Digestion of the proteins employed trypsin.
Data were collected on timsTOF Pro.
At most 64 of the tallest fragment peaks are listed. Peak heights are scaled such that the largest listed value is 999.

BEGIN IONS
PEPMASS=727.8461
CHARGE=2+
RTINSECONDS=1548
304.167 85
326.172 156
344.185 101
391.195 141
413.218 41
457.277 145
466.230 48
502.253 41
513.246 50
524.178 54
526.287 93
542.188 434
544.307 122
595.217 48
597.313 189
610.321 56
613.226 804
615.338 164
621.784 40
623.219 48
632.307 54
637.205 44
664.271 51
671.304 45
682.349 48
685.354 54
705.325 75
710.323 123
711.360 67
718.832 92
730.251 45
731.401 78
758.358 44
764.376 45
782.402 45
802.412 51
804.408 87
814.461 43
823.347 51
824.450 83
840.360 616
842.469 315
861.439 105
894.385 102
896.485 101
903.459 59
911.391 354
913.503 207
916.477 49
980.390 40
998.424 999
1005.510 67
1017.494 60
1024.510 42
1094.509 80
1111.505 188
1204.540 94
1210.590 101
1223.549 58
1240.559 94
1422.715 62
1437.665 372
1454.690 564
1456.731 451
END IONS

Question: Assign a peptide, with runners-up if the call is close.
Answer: LTELSANIAC[+47.9847]SER
ID confidence: good

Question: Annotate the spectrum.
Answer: 998.424 = y9, 613.226 = y5, 840.360 = y7, 1454.690 = prec, 542.188 = y4, 911.391 = y8, 842.469 = b8, 913.503 = b9, 597.313 = b6-H2O, 1111.505 = y10, 615.338 = b6, 326.172 = b3-H2O, 391.195 = y3, 544.307 = b5, 344.185 = b3, 896.485 = b9-NH3, 1240.559 = y11, 526.287 = b5-H2O, 718.832 = prec-H2O++, 304.167 = y2, 824.450 = b8-H2O, 711.360 = b7-H2O, 524.178 = y4-H2O, 595.217 = y5-H2O, 671.304 = y12++

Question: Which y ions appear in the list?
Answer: y2, y3, y4, y5, y7, y8, y9, y10, y11 and y12.

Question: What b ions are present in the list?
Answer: b3, b5, b6, b8 and b9.

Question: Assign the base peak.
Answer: It is y9 at m/z 998.424: the last 9 residues (SANIACSER), charge 1+.